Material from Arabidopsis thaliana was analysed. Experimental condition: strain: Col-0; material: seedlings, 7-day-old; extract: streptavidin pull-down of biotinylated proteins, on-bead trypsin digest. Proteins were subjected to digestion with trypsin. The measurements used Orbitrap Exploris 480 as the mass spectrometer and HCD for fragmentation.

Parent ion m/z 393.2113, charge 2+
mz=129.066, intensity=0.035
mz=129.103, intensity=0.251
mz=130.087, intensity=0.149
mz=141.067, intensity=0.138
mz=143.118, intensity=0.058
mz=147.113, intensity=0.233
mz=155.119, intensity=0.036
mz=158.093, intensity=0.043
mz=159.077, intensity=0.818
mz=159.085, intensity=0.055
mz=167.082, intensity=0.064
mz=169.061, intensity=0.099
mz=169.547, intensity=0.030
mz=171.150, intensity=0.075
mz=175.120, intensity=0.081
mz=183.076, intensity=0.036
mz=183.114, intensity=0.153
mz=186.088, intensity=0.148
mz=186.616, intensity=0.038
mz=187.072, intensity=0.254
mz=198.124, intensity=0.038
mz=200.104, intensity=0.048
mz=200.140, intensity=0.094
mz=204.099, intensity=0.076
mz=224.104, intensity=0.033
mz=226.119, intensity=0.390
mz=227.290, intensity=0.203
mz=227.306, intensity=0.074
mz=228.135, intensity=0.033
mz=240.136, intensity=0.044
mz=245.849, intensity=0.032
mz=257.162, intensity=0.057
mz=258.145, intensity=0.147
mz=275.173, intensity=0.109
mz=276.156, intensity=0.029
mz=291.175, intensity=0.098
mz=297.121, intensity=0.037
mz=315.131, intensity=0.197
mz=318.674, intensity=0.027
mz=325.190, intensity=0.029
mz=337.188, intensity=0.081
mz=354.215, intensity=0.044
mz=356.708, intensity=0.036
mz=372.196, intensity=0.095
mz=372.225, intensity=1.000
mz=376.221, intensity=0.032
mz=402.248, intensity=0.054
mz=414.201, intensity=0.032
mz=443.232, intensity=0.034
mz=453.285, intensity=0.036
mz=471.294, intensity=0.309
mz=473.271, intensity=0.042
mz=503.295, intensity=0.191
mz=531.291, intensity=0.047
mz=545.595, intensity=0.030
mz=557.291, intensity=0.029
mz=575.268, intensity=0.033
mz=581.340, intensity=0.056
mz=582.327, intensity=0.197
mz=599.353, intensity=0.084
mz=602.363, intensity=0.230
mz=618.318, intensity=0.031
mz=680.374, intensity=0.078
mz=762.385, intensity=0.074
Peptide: DAQVPQK (high)
Mods: none
Monoisotopic mass: 784.4079 Da
Explained intensity: 63%
Measured neutral mass: 784.408 Da
Residues whose order the peaks leave open: D1-A2
Peak labels: 129.103 is y1-H2O; 130.087 is y1-NH3; 147.113 is y1; 159.077 is a2; 169.061 is b2-H2O; 187.072 is b2; 198.124 is internal PQ-CO; 200.104 is internal AQ; 200.140 is internal QV-CO; 226.119 is internal PQ; 228.135 is internal QV; 257.162 is y2-H2O; 258.145 is y2-NH3; 275.173 is y2; 297.121 is b3-H2O; 315.131 is b3; 325.190 is internal QVP; 354.215 is y3-H2O; 372.225 is y3; 414.201 is b4; 453.285 is y4-H2O; 471.294 is y4; 582.327 is y5-NH3; 599.353 is y5